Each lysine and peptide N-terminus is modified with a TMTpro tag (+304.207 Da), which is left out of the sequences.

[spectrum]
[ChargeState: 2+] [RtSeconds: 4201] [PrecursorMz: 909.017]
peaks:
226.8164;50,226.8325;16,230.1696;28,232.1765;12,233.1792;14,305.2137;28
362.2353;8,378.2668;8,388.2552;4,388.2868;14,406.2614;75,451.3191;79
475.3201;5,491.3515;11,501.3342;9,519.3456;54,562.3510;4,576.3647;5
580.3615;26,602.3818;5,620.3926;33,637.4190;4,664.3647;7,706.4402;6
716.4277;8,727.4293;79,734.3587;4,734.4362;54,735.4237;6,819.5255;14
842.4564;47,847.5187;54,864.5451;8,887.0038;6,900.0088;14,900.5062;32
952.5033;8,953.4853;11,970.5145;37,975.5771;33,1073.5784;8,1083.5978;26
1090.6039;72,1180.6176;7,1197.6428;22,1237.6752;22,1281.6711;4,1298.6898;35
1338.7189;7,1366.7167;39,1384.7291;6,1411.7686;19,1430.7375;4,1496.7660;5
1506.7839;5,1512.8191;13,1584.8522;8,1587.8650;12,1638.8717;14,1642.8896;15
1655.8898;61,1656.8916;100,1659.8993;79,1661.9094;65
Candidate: TITNLQDFEK, probability 99%
PTMs: only the fixed ones; Calculated monoisotopic mass: 1816.0228 Da; Cleavages seen: 9 of 9; Observed mass: 1816.019 Da; Residues the ladder does not order: none
Ions assigned: tag ion 305.21, a(1) 378.27, b(1) 406.26, y(1) 451.32, a(2) 491.35, b(2)-18 501.33, b(2) 519.35, y(2)-18 562.35, y(2) 580.36, b(3)-18 602.38, b(3) 620.39, a(4) 706.44, b(4)-18 716.43, y(3) 727.43, b(4) 734.44, a(5) 819.53, y(4) 842.46, b(5) 847.52, precursor-18^2+ 900.01, precursor-17^2+ 900.51, y(5)-18 952.50, y(5)-17 953.49, y(5) 970.51, b(6) 975.58, b(7)-17 1073.58, y(6) 1083.60, b(7) 1090.60, y(7)-17 1180.62, y(7) 1197.64, b(8) 1237.68, y(8)-17 1281.67, y(8) 1298.69, a(9) 1338.72, b(9) 1366.72, y(9) 1411.77

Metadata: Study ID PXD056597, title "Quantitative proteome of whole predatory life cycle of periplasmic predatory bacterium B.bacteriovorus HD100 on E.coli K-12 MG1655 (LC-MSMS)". organism=Bdellovibrio bacteriovorus HD100. Sample conditions: strain: HD100 and K-12 MG1655; material: cell pellet; genotype: wild type; medium: Ca/HEPES buffer. Proteolysis was carried out with trypsin. The mass spectrometer was Orbitrap Fusion Lumos.